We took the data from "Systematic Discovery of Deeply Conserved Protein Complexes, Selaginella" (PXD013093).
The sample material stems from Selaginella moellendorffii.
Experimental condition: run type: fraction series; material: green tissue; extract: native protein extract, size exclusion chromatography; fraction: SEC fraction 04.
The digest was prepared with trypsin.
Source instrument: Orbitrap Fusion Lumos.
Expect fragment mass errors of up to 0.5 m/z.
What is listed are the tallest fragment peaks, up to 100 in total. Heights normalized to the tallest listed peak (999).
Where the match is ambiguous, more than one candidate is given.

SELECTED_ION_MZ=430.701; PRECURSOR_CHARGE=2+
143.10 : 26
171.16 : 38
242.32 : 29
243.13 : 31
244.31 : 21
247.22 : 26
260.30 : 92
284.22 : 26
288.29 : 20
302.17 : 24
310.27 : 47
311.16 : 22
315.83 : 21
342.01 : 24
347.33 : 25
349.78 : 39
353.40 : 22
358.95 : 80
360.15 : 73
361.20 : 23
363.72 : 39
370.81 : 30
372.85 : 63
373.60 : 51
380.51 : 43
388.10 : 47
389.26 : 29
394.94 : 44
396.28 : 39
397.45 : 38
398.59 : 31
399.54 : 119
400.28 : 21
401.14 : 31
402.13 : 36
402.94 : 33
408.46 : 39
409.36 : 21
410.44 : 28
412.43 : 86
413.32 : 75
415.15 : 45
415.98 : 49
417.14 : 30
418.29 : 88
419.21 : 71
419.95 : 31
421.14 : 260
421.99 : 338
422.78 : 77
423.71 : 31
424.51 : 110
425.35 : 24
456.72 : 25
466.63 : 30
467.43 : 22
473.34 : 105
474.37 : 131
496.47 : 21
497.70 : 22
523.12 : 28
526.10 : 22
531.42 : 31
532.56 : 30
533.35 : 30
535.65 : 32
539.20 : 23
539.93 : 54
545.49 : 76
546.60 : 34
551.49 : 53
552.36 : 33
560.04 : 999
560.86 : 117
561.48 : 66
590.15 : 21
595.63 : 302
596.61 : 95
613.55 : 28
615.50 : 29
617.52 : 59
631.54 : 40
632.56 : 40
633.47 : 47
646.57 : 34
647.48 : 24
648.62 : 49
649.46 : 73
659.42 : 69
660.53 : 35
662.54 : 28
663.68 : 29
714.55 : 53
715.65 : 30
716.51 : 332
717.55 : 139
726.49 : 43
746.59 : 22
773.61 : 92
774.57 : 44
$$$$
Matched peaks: y2 (310.27); y3 (473.34); y4 (659.42); y5 (716.51); y6 (773.61); precursor-H2O 2+ (421.99); y4 isotope (660.53); y5 isotope (717.55); y6 isotope (774.57)
Rank 1: SGGWYYK (fairly confident)
Modifications: none | Elemental formula: C42H53N9O11 | Share of listed intensity explained: 18% | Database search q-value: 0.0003 | Residues the ladder does not order: Y6-K7